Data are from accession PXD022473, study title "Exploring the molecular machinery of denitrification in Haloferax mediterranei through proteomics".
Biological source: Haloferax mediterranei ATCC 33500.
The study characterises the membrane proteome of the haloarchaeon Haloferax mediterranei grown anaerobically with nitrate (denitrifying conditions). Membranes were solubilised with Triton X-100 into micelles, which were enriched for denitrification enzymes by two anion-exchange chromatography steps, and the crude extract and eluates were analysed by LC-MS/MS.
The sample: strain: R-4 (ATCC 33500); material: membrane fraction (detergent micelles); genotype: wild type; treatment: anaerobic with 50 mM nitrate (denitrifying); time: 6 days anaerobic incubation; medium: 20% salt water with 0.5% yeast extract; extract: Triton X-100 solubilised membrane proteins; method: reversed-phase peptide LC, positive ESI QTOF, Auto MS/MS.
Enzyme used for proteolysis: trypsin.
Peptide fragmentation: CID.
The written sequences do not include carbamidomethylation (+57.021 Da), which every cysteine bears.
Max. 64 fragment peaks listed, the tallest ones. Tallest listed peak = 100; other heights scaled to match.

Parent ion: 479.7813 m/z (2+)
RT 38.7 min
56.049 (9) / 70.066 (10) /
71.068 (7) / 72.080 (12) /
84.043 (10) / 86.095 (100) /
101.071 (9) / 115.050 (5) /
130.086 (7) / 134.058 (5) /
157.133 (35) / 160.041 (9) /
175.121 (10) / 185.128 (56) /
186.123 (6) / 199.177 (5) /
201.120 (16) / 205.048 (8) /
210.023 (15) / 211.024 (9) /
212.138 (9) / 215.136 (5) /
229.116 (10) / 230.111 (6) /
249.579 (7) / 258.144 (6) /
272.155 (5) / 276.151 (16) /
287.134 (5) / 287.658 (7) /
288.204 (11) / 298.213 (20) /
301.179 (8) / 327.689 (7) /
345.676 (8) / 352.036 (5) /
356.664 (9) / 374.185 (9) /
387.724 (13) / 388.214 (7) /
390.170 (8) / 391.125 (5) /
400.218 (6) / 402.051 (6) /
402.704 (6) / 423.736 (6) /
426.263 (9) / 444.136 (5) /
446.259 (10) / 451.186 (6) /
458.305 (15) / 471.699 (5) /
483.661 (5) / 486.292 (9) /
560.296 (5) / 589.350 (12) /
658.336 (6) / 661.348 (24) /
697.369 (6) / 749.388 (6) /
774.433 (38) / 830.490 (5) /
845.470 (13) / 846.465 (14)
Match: LALSQAVEK
Confidence: 0.99
Error: -1.5 ppm
Backbone bonds with an ion: 6 of 8
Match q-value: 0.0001
Protein: YjiH family protein (HFX_1850, I3R5N8)
Location: 308-316
Taxon: Haloferax mediterranei
Observed mass: 957.548 Da
Stretches of unproven order: A6-V7, E8-K9
Ion assignments:
56.049 (9) (unassigned) / 70.066 (10) (unassigned) /
71.068 (7) (unassigned) / 72.080 (12) (imm. V) /
84.043 (10) (imm. E-18) / 86.095 (100) (imm. L/I) /
101.071 (9) (imm. Q) / 115.050 (5) (unassigned) /
130.086 (7) (y1-17) / 134.058 (5) (unassigned) /
157.133 (35) (a2) / 160.041 (9) (unassigned) /
175.121 (10) (unassigned) / 185.128 (56) (b2) /
186.123 (6) (unassigned) / 199.177 (5) (unassigned) /
201.120 (16) (internal LS) / 205.048 (8) (unassigned) /
210.023 (15) (unassigned) / 211.024 (9) (unassigned) /
212.138 (9) (unassigned) / 215.136 (5) (unassigned) /
229.116 (10) (internal VE) / 230.111 (6) (unassigned) /
249.579 (7) (unassigned) / 258.144 (6) (y2-18) /
272.155 (5) (unassigned) / 276.151 (16) (y2) /
287.134 (5) (internal SQA) / 287.658 (7) (y5^2) /
288.204 (11) (unassigned) / 298.213 (20) (b3) /
301.179 (8) (unassigned) / 327.689 (7) (unassigned) /
345.676 (8) (unassigned) / 352.036 (5) (unassigned) /
356.664 (9) (unassigned) / 374.185 (9) (unassigned) /
387.724 (13) (y7^2) / 388.214 (7) (unassigned) /
390.170 (8) (unassigned) / 391.125 (5) (unassigned) /
400.218 (6) (internal ALSQ) / 402.051 (6) (unassigned) /
402.704 (6) (unassigned) / 423.736 (6) (unassigned) /
426.263 (9) (unassigned) / 444.136 (5) (unassigned) /
446.259 (10) (y4) / 451.186 (6) (unassigned) /
458.305 (15) (unassigned) / 471.699 (5) (unassigned) /
483.661 (5) (unassigned) / 486.292 (9) (unassigned) /
560.296 (5) (unassigned) / 589.350 (12) (unassigned) /
658.336 (6) (unassigned) / 661.348 (24) (y6) /
697.369 (6) (unassigned) / 749.388 (6) (unassigned) /
774.433 (38) (y7) / 830.490 (5) (unassigned) /
845.470 (13) (y8) / 846.465 (14) (unassigned)